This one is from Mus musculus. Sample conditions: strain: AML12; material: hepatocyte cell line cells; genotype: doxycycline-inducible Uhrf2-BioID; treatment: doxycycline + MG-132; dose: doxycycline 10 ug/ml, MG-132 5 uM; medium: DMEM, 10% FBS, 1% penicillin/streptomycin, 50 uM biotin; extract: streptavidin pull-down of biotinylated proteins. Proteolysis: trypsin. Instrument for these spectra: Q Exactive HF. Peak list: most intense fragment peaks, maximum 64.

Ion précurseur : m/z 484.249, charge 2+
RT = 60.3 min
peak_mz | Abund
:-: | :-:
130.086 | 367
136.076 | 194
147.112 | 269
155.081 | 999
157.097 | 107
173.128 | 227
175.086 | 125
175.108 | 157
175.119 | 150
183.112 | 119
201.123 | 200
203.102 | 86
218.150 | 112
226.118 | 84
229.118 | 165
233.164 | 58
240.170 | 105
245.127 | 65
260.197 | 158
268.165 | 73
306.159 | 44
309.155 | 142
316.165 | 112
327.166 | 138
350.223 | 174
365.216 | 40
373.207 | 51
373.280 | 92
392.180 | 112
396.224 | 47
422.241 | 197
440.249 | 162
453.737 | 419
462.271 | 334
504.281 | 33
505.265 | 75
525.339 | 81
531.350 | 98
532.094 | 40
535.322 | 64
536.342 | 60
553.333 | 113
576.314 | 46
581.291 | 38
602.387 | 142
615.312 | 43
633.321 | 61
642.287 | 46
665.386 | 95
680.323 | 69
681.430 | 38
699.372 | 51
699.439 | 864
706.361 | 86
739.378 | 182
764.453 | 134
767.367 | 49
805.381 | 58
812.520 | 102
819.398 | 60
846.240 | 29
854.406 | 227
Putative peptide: IDYNPFAK [near certain, 99%]
Mods: none; Formula: C46H66N10O13; Intensity explained: 27%; Bonds covered: 7 of 7; Protein: MAX gene-associated protein (Mga, A2AWL7); Species: Mus musculus; Measured neutral mass: 966.483 Da
What each peak is:
  130.086 y1-NH3
  136.076 imm(Y)
  147.112 y1
  201.123 a2
  218.150 y2
  229.118 b2
  316.165 int PFA
  365.216 y3
  392.180 b3
  462.271 y4
  576.314 y5
  739.378 y6
  854.406 y7
Likely also present: GPLPAGTILK (2+, m/z 483.80): b2 155.081, y2 260.197, b3 268.165, y3 373.280, y5 531.350, y6 602.387, y7 699.439, y8 812.520